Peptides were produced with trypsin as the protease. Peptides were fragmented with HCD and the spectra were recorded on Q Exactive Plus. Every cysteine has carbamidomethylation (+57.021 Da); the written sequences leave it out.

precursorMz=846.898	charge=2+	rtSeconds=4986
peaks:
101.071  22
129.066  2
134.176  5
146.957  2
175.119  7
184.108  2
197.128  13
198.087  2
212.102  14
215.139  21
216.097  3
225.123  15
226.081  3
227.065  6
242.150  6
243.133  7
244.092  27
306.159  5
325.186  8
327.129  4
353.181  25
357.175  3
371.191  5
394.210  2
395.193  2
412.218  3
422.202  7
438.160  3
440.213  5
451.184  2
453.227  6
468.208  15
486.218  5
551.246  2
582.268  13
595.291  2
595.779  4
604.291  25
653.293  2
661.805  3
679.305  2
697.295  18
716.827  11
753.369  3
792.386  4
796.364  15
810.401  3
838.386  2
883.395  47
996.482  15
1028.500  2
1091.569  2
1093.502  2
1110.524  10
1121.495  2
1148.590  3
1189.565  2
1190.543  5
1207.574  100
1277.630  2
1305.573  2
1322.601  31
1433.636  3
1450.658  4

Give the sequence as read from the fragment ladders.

The neutral mass calculated from the precursor m/z 846.898 and charge 2+ is 1691.781 Da.

y series, reading in from the C-terminus, initial value water plus a proton (19.018):
y1 175.119: +156.101 = R
y2 306.159: +131.040 = M
y3 453.227: +147.068 = F
y4 582.268: +129.041 = E
y5 697.295: +115.027 = D
y6 796.364: +99.069 = V
y7 883.395: +87.031 = S
y9 1110.524: +227.129 = perhaps A + R, or L/I + N, or Q + V (order unknown)
y10 1207.574: +97.050 = P
y11 1322.601: +115.027 = D
y12 1450.658: +128.057 = Q
From the last y ion to the whole peptide (MH+): 242.13 = perhaps E + L/I, or K + N (order unknown)

Here is the b series, read from the N-terminus and starting from a proton (1.007):
b2 243.133: +242.126 = perhaps E + L/I, or K + N (order unknown)
b3 371.191: +128.058 = Q
b4 486.218: +115.027 = D
b? 810.401: +324.183 = a gap (residues unknown)

Sequence with mass gaps: [gap 242.126]QDP[gap 227.129]SVDEFMR.

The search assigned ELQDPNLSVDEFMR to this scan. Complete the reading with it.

242.126 Da is EL, whose residues add up to 242.127.
227.129 Da is NL, whose residues add up to 227.127.
Its calculated mass is 1691.782 Da, and the precursor gives 1691.781.

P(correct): 0.99
Fragment matches:
m/z 101.071: Q immonium
m/z 175.119: y1
m/z 184.108: int PN-CO
m/z 212.102: int PN
m/z 215.139: a2
m/z 216.097: int QD-CO
m/z 225.123: b2-H2O
m/z 242.150: int LQ
m/z 243.133: b2
m/z 244.092: int QD
m/z 306.159: y2
m/z 325.186: int PNL
m/z 327.129: int DPN
m/z 353.181: b3-H2O
m/z 357.175: int LQD
m/z 371.191: b3
m/z 412.218: int PNLS
m/z 440.213: int DPNL
m/z 453.227: y3
m/z 468.208: b4-H2O
m/z 486.218: b4
m/z 582.268: y4
m/z 595.291: y10-H2O²⁺
m/z 595.779: y10-NH3²⁺
m/z 604.291: y10²⁺
m/z 653.293: y11-NH3²⁺
m/z 661.805: y11²⁺
m/z 679.305: b6-H2O
m/z 697.295: y5
m/z 716.827: y12-H2O²⁺
m/z 792.386: b7-H2O
m/z 796.364: y6
m/z 810.401: b7
m/z 838.386: precursor-NH3²⁺
m/z 883.395: y7
m/z 1110.524: y9
m/z 1189.565: y10-H2O
m/z 1190.543: y10-NH3
m/z 1207.574: y10
m/z 1305.573: y11-NH3
m/z 1322.601: y11
m/z 1433.636: y12-NH3
m/z 1450.658: y12